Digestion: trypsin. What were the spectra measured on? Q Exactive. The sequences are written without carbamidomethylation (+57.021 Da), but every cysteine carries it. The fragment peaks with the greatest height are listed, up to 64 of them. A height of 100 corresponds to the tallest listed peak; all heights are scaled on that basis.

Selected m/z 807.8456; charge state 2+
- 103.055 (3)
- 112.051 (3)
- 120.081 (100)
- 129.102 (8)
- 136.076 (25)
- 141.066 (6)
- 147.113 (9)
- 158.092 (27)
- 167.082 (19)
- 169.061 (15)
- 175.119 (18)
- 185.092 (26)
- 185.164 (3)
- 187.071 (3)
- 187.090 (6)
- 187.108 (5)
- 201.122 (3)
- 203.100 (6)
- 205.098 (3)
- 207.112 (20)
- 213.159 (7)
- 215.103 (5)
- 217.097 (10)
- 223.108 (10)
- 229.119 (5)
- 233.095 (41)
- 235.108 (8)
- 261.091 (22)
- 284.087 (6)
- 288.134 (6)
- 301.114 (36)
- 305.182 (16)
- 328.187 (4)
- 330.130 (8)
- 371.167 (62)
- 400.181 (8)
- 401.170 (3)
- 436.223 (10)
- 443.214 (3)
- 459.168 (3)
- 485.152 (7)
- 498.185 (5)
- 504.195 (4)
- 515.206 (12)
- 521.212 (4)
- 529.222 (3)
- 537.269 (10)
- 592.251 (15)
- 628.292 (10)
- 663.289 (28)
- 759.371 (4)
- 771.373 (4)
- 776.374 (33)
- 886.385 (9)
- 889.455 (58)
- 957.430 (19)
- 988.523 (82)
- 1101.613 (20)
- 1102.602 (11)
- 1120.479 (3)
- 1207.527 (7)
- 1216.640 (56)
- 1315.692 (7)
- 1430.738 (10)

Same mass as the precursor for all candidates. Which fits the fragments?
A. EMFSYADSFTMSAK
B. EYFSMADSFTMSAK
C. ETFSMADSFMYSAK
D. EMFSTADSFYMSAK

A (EMFSYADSFTMSAK).

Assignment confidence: near certain, 99%
Fragment matches: y1 147.113, y3 305.182, y4 436.223, y5 537.269, y7 771.373, y8 886.385, y9 957.430, y10 1120.479, y11 1207.527, b2 261.091, y1-H2O 129.102, y2-NH3 201.122, a2 233.095, immonium F 120.081, immonium Y 136.076
Likely also present: NADVDIVIIAACGER/2 at m/z 808.41, with y1 175.119, b3 301.114, b4 400.181, b5 515.206, y4 521.212, y5 592.251, b6 628.292, y6 663.289, y7 776.374, y8 889.455, y9 988.523, y10 1101.613, y11 1216.640